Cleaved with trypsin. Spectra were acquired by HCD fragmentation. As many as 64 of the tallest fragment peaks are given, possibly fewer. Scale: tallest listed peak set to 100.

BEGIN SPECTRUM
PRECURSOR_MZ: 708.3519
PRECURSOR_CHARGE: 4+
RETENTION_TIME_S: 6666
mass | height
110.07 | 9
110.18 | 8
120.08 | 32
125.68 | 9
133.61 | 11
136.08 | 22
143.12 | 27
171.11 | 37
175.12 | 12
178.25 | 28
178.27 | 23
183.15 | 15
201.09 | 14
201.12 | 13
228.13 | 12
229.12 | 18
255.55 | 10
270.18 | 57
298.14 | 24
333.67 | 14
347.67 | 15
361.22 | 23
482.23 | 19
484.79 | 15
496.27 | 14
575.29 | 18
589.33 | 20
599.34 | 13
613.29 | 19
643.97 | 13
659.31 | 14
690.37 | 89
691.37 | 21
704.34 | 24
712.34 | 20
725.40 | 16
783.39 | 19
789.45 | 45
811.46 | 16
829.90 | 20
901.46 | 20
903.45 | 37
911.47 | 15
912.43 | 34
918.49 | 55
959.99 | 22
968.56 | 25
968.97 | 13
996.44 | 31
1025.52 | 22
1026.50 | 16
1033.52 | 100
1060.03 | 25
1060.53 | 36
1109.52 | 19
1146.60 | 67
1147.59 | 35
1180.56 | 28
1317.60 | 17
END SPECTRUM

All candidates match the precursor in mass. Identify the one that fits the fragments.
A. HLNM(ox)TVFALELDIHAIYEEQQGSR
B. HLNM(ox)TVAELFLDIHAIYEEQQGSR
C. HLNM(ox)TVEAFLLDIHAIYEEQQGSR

Final answer: B, HLNM(ox)TVAELFLDIHAIYEEQQGSR. How many b and y ions match? 11 for A, 16 for B and 13 for C.

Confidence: 99%
Assignments:
175.12 y1
575.29 y5
704.34 y6
996.44 y8
1109.52 y9
1180.56 y10
1317.60 y11
659.31 y11++
829.90 y14++
903.45 y15++
959.99 y16++
1060.03 y18++
712.34 b6
783.39 b7
912.43 b8
1025.52 b9
298.14 b5-H2O++
347.67 b6-H2O++
110.07 immonium H
120.08 immonium F
136.08 immonium Y
1060.53 y18++ isotope
Looks chimeric with: GIVLDEVTEVSVR (2+, m/z 708.39): b2 171.11, b3 270.18, y3 361.22, y5 589.33, y7 789.45, y8 918.49, y9 1033.52, y10 1146.60